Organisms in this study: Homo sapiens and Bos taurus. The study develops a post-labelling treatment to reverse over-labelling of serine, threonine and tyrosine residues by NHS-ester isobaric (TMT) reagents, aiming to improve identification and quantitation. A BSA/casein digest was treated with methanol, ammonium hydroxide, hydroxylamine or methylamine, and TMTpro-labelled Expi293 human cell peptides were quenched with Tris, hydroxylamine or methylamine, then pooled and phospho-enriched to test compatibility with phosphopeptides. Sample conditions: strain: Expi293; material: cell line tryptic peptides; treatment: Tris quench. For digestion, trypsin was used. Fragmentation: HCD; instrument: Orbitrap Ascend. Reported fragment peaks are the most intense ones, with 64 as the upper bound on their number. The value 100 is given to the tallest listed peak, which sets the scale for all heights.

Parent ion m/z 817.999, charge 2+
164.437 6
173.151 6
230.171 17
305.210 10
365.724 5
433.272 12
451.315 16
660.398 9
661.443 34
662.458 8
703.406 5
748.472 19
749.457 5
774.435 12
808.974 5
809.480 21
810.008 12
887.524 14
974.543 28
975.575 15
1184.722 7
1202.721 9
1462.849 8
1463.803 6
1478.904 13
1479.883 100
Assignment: [+304.2071]-QGGLNLSPLK[+304.2071], 0.99
Theoretical neutral mass: 1634.0012 Da
Explained intensity: 48%
Bond coverage: 6 of 9
What each peak is: 305.210 [cleaved tag]; 433.272 [b1]; 451.315 [y1]; 660.398 [b4]; 661.443 [y3]; 748.472 [y4]; 774.435 [b5]; 809.480 [precursor-17^2]; 887.524 [b6]; 974.543 [b7]; 1184.722 [y9-18]; 1202.721 [y9]